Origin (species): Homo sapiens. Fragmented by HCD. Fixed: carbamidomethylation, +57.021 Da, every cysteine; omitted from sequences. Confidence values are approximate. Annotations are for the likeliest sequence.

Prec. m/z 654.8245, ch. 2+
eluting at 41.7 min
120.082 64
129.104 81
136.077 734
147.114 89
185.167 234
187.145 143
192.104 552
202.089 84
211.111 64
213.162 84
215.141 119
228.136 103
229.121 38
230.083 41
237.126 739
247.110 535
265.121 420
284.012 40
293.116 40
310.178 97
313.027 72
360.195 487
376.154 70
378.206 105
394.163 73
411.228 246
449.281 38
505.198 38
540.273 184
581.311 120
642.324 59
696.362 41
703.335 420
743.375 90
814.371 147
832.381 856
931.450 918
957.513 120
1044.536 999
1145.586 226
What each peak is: 147.114 y1 +K, 310.178 y2 +Y, 411.228 y3 +T, 540.273 y4 +E, 703.335 y5 +Y, 832.381 y6 +E, 931.450 y7 +V, 1044.536 y8 +L, 1145.586 y9 +T, 265.121 b2 +YT, 378.206 b3 +L, 129.104 y1-H2O, 814.371 y6-H2O, 247.110 b2-H2O, 360.195 b3-H2O, 237.126 a2, 185.167 LV-CO internal, 187.145 TL-CO internal, 211.111 VE-H2O internal, 213.162 LV internal, 215.141 TL internal, 229.121 VE internal, 293.116 EY internal, 376.154 YET-H2O internal, 394.163 YET internal, 136.077 immonium Y
Putative peptide: YTLVEYETYK
Probability correct: 99%
Modified residues: none | Calculated mass: 1307.6285 Da | Bonds covered: 9 of 9 | Taxon: Homo sapiens | Measured neutral mass: 1307.634 Da | Stretches of unproven order: none